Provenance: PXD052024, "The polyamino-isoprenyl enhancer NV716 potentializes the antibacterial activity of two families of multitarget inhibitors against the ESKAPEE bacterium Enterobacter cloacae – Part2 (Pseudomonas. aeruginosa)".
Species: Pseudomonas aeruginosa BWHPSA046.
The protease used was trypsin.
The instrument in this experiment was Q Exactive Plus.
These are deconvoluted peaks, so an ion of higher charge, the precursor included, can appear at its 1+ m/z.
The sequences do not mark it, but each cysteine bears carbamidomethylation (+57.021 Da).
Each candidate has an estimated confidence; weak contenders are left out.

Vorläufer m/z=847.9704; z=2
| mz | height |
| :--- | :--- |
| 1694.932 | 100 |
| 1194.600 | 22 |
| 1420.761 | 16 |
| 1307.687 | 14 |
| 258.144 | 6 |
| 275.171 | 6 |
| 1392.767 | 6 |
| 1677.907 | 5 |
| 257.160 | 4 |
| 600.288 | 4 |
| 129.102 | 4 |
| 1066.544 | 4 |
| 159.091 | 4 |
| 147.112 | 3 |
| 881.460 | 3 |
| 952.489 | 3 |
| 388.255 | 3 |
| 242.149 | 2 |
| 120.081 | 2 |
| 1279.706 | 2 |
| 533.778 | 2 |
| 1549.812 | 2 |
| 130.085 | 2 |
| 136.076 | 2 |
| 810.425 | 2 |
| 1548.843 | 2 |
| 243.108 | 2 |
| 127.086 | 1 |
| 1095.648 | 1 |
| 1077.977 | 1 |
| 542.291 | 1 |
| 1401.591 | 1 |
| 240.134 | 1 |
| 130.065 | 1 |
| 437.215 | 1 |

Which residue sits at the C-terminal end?
The residue is lysine (K).

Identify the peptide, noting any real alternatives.
(-17.03)-QQFGRPLAANQLIQK
Est. probability: 99%

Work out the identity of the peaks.
147.112 y1; 275.171 y2; 388.255 y3; 1095.648 y10; 600.288 b5; 810.425 b7; 881.460 b8; 952.489 b9; 1066.544 b10; 533.778 b10^2; 1194.600 b11; 1307.687 b12; 1420.761 b13; 1548.843 b14; 129.102 y1-18; 130.085 y1-17; 257.160 y2-18; 258.144 y2-17; 1392.767 a13; 1694.932 precursor; 242.149 int QL; 243.108 int NQ; 120.081 F immonium

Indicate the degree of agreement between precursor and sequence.
-0.1 ppm, based on a calculated m/z of 847.9705.